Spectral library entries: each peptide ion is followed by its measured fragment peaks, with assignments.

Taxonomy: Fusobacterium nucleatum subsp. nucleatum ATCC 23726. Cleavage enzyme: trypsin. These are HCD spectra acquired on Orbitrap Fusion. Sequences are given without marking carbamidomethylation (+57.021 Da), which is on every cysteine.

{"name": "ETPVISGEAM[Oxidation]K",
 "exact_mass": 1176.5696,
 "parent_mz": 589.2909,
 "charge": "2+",
 "x": [129.102, 130.086, 140.071, 147.113, 149.174, 158.081, 169.134, 173.454, 175.119, 185.092, 197.129, 200.140, 201.124, 203.103, 213.087, 215.139, 229.118, 230.150, 231.098, 234.145, 243.134, 244.093, 246.182, 248.161, 262.104, 262.151, 275.208, 292.129, 294.149, 301.188, 310.140, 310.213, 330.166, 342.203, 344.146, 345.142, 346.245, 347.229, 361.245, 365.186, 377.179, 378.181, 381.214, 390.199, 415.219, 416.299, 443.251, 455.299, 458.210, 474.247, 476.272, 487.252, 551.250, 570.309, 570.362, 571.297, 574.284, 638.282, 687.368, 751.366, 786.436, 850.435, 883.489, 947.486],
 "intensity": [10000, 780, 1355, 2576, 601, 822, 6844, 960, 1142, 1241, 4658, 4585, 1018, 1451, 1045, 1788, 722, 1191, 597, 875, 1655, 515, 1299, 2260, 563, 6756, 1548, 533, 1021, 635, 1196, 573, 510, 487, 1835, 526, 1411, 569, 1155, 910, 488, 638, 747, 1459, 582, 540, 570, 710, 495, 692, 602, 872, 1221, 594, 1559, 729, 3562, 4127, 4796, 4876, 1224, 1031, 1618, 941],
 "label": ["y1-H2O", "y1-NH3", "", "y1", "", "", "", "", "", "", "", "", "", "a2", "b2-H2O", "", "", "y2-CH4SO", "b2", "", "", "", "", "", "", "", "", "", "y2", "y3-CH4SO", "b3-H2O", "int. PVI", "", "", "", "int. SGEA", "", "", "", "y3", "", "", "", "", "", "", "", "", "", "y9(2+)", "", "y5-CH4SO", "y5", "", "", "", "y6-CH4SO", "y6", "y7-CH4SO", "y7", "y8-CH4SO", "y8", "y9-CH4SO", "y9"]}
Confidence: almost certain

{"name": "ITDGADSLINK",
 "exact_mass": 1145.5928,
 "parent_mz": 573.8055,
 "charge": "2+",
 "x": [110.071, 129.102, 130.087, 136.076, 142.123, 147.113, 149.172, 149.177, 152.107, 158.093, 169.134, 173.056, 173.092, 173.129, 173.451, 175.119, 185.165, 187.145, 197.129, 199.181, 201.124, 203.122, 213.160, 215.139, 217.082, 226.119, 227.176, 229.130, 242.187, 244.093, 244.130, 260.198, 261.156, 274.104, 296.198, 298.140, 314.172, 314.208, 330.178, 359.121, 374.241, 420.209, 428.142, 446.153, 487.325, 513.231, 523.215, 524.206, 529.346, 531.243, 541.227, 555.362, 556.347, 559.238, 642.275, 689.386, 723.316, 742.423, 760.424, 817.443, 915.448, 932.470, 937.268, 1033.516],
 "intensity": [2383, 7124, 1720, 1963, 5092, 3738, 1155, 872, 867, 926, 1009, 818, 956, 1172, 2142, 5102, 3326, 10000, 937, 2028, 2566, 854, 2100, 5415, 1282, 1618, 1550, 1039, 944, 1157, 1070, 3150, 5604, 1014, 3239, 1015, 956, 2484, 2012, 2321, 3448, 815, 1341, 1095, 1560, 889, 861, 777, 1094, 1200, 2163, 1264, 1504, 2423, 1644, 2540, 1396, 940, 1108, 3763, 968, 7129, 791, 4069],
 "label": ["", "y1-H2O", "y1-NH3", "", "", "y1", "", "", "", "", "", "int. DG", "", "int. SL-CO", "", "", "", "a2", "b2-H2O", "int. LI-CO", "int. SL", "", "", "b2", "int. TD", "", "int. LI", "", "", "int. DGA", "y2-NH3", "", "y2", "int. TDG", "int. SLI-H2O", "", "", "int. SLI", "", "int. DGAD", "y3", "", "", "", "y4", "", "", "", "", "", "", "", "y5-H2O", "", "b7-H2O", "y6", "", "", "y7", "y8", "y9-NH3", "y9", "", "y10"]}
Confidence: almost certain

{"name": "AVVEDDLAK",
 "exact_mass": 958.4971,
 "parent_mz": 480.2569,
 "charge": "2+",
 "x": [110.071, 129.102, 130.086, 136.076, 143.118, 147.113, 166.061, 171.113, 171.149, 173.455, 175.119, 178.134, 199.181, 200.140, 201.124, 204.135, 207.161, 218.150, 223.156, 229.119, 233.140, 234.124, 239.114, 249.099, 251.151, 258.145, 267.109, 277.093, 295.104, 319.161, 331.235, 338.183, 342.094, 344.146, 348.167, 352.199, 360.105, 362.183, 366.178, 380.194, 394.173, 405.229, 415.183, 427.183, 445.193, 446.262, 451.268, 455.177, 459.173, 473.189, 544.225, 544.263, 561.289, 578.279, 672.321, 679.328, 690.332, 734.369, 789.400, 794.354],
 "intensity": [762, 844, 324, 496, 2496, 601, 1770, 851, 133, 142, 105, 172, 321, 143, 432, 140, 101, 540, 753, 486, 178, 1304, 134, 330, 7593, 184, 1103, 120, 643, 104, 367, 243, 240, 410, 1427, 121, 441, 914, 534, 10000, 396, 101, 106, 132, 114, 323, 171, 122, 356, 175, 107, 167, 467, 182, 166, 136, 672, 192, 768, 104],
 "label": ["", "y1-H2O", "y1-NH3", "", "a2", "y1", "", "b2", "", "", "", "", "", "y2-H2O", "y2-NH3", "", "", "y2", "", "", "", "", "", "", "", "", "", "", "", "", "y3", "", "", "", "", "", "", "", "", "", "", "", "", "", "", "y4", "", "", "", "", "", "y5-NH3", "y5", "", "y6-H2O", "", "y6", "", "y7", ""]}
Confidence: almost certain

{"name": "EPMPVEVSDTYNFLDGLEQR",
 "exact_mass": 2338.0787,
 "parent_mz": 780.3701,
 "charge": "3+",
 "x": [169.134, 171.113, 173.452, 175.119, 197.128, 199.181, 201.123, 215.139, 217.137, 225.098, 228.134, 229.118, 234.124, 236.067, 253.093, 278.114, 286.151, 300.156, 300.175, 303.178, 326.172, 340.133, 375.200, 384.134, 425.240, 432.221, 497.218, 508.260, 536.255, 545.304, 602.327, 610.299, 627.299, 665.298, 674.384, 683.308, 700.334, 717.354, 725.333, 731.368, 764.368, 782.376, 796.368, 802.407, 813.409, 830.439, 881.938, 890.458, 903.455, 963.972, 977.507, 984.435, 999.490, 1019.502, 1056.506, 1067.474, 1073.556, 1074.544, 1085.483, 1091.548, 1107.023, 1107.526, 1118.570, 1232.614],
 "intensity": [2014, 840, 1129, 3230, 1438, 946, 848, 1046, 1012, 708, 883, 1228, 759, 803, 5132, 1086, 735, 945, 1088, 3083, 2744, 1782, 728, 3391, 1560, 1503, 913, 1790, 2228, 731, 10000, 674, 746, 1554, 1254, 936, 705, 9927, 1041, 798, 790, 1182, 1863, 1429, 1043, 5967, 1465, 1348, 1941, 742, 2795, 800, 742, 2554, 674, 1415, 1310, 1014, 1038, 2081, 949, 1705, 832, 939],
 "label": ["int. PV-CO", "int. GL", "", "y1", "int. PV", "", "int. VE-CO", "", "", "", "", "int. VE", "", "", "", "int. YN", "y2-NH3", "int. GLE", "", "y2", "int. PVE", "b3-H2O", "int. NFL", "", "int. PVEV", "y3", "", "", "b5-H2O", "y4", "y5", "", "int. PVEVSD", "b6-H2O", "", "b6", "", "y6", "", "", "b7-H2O", "b7", "", "", "y7-NH3", "y7", "", "", "", "", "y8", "b9", "", "", "", "b10-H2O", "", "", "b10", "y9", "", "", "", ""]}
Confidence: almost certain

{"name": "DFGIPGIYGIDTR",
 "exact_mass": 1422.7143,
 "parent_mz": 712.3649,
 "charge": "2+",
 "x": [129.102, 130.086, 136.076, 143.118, 147.113, 155.082, 159.092, 171.113, 173.129, 173.453, 175.119, 181.097, 183.150, 187.144, 199.108, 200.140, 201.124, 228.134, 235.108, 240.171, 242.150, 263.103, 267.150, 268.166, 276.167, 283.145, 294.182, 298.104, 302.114, 316.114, 320.125, 391.195, 403.235, 405.214, 413.215, 433.209, 440.251, 460.257, 461.204, 488.251, 496.265, 561.300, 563.247, 573.231, 645.347, 692.410, 706.378, 716.363, 720.286, 724.364, 819.354, 837.448, 855.474, 894.469, 926.509, 927.498, 973.510, 974.500, 982.416, 991.521, 1013.538, 1084.568, 1128.569, 1161.627],
 "intensity": [708, 297, 1705, 829, 486, 1209, 289, 404, 324, 895, 1085, 380, 267, 435, 382, 260, 313, 243, 3960, 253, 328, 5156, 845, 783, 5112, 286, 327, 275, 280, 265, 5986, 353, 266, 439, 243, 332, 361, 307, 258, 309, 320, 853, 283, 269, 257, 436, 674, 380, 493, 1718, 767, 449, 655, 1233, 262, 376, 354, 364, 382, 10000, 787, 340, 772, 291],
 "label": ["", "", "Y immonium", "int. GI-CO", "", "int. PG", "", "int. GI", "", "", "y1", "", "", "", "", "", "", "", "a2", "", "", "b2", "", "int. GIP", "y2", "", "", "", "b3-H2O", "", "b3", "y3", "", "a4", "", "b4", "", "", "", "int. PGIYG", "y9(2+)", "y5", "", "", "", "", "", "", "", "y6", "", "y7", "", "y8", "", "", "y9-H2O", "y9-NH3", "", "y9", "", "", "", "y11"]}
Confidence: almost certain

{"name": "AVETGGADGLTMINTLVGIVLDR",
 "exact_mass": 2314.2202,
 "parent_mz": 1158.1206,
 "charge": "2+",
 "x": [171.113, 173.456, 175.119, 197.128, 201.124, 211.144, 213.087, 213.160, 215.139, 216.098, 229.118, 231.098, 242.151, 244.093, 254.150, 270.182, 273.119, 286.140, 287.135, 290.146, 300.156, 301.115, 311.172, 327.131, 329.183, 369.177, 384.152, 386.204, 387.188, 398.168, 402.162, 403.231, 416.179, 440.215, 441.172, 460.222, 497.237, 502.300, 513.195, 515.247, 528.773, 544.273, 554.259, 570.217, 572.269, 615.385, 672.405, 683.304, 753.380, 771.474, 884.557, 985.606, 1082.624, 1099.647, 1212.731, 1343.773, 1400.793, 1427.810, 1444.821, 1557.903, 1595.826, 1614.926, 1729.950, 1915.027],
 "intensity": [3413, 3845, 6641, 955, 1020, 1163, 1018, 858, 909, 935, 795, 873, 761, 1249, 839, 1168, 954, 761, 1213, 1375, 1438, 1469, 1141, 1581, 921, 1094, 906, 1261, 840, 2112, 1837, 3560, 933, 795, 933, 793, 1034, 4646, 852, 859, 1235, 792, 1600, 1356, 955, 876, 9116, 1411, 1038, 4636, 2510, 2822, 911, 9531, 6987, 6812, 775, 800, 10000, 1643, 868, 4075, 2441, 862],
 "label": ["b2", "", "y1", "int. LT-H2O", "int. VE-CO", "", "int. ET-H2O", "int. LV", "int. LT", "int. NT", "int. VE", "int. ET", "", "int. GAD", "", "int. LVG", "y2-NH3", "int. DGL", "int. TGGA", "y2", "b3", "int. GGAD", "int. INT-H2O", "", "int. INT", "", "", "y3-NH3", "int. VETG", "", "", "y3", "", "b5-H2O", "", "int. TMIN", "b6-H2O", "y4", "", "b6", "", "", "", "", "", "y5", "y6", "b8-H2O", "", "y7", "y8", "y9", "y10-NH3", "y10", "y11", "y12", "", "", "y13", "y14", "", "y15", "y16", "y19"]}
Confidence: almost certain